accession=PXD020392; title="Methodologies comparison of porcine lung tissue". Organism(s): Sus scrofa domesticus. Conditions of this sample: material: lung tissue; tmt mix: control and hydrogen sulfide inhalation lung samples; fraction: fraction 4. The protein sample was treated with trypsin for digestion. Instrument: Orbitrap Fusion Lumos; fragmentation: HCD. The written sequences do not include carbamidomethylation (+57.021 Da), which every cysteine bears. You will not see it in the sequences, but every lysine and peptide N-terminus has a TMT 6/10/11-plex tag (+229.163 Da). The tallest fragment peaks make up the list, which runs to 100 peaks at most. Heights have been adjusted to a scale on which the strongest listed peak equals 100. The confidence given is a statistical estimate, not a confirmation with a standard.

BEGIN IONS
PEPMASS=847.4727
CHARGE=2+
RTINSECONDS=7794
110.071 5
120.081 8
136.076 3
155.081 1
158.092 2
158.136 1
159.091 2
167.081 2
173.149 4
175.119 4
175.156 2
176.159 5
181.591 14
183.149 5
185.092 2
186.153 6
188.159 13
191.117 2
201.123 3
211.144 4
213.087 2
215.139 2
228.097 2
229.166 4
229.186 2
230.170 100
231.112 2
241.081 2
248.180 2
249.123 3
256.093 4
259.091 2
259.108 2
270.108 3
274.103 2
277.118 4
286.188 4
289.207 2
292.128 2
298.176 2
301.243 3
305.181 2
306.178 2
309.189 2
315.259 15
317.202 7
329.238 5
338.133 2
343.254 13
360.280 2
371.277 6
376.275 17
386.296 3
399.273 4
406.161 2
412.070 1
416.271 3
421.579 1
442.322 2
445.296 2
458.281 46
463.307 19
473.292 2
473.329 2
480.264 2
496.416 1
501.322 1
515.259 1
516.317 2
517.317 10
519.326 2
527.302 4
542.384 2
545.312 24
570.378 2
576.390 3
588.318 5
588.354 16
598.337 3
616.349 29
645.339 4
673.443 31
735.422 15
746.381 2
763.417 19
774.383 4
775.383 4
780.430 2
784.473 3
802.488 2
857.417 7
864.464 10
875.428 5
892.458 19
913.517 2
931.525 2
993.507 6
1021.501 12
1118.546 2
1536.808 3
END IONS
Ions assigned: 120.081: imm(F) | 183.149: internal-PL-CO | 201.123: internal-LS | 211.144: internal-PL | 230.170: tag ion | 241.081: internal-EE-H2O | 249.123: internal-FE-CO | 256.093: internal-DSA-H2O | 259.091: internal-EE | 259.108: internal-FE-H2O | 274.103: internal-DSA | 277.118: internal-FE | 298.176: internal-PLS | 315.259: a1 | 343.254: b1 | 376.275: y1 | 406.161: internal-FEE | 445.296: y2-H2O | 458.281: b2 | 463.307: y2 | 517.317: a3 | 527.302: b3-H2O | 545.312: b3 | 576.390: y3 | 588.354: a4 | 598.337: b4-H2O | 616.349: b4 | 673.443: y4 | 735.422: a5 | 763.417: b5 | 784.473: y5-H2O | 802.488: y5 | 864.464: a6 | 892.458: b6 | 913.517: y6-H2O | 931.525: y6 | 993.507: a7 | 1021.501: b7 | 1118.546: b8
Proposed peptide: LDSAFEEPLSK (prob. 99%)
Elemental formula: C71[13C]8H126N14[15N]2O24 | Backbone bonds with an ion: 10 of 10 | Observed mass: 1692.931 Da | Order taken from the database: none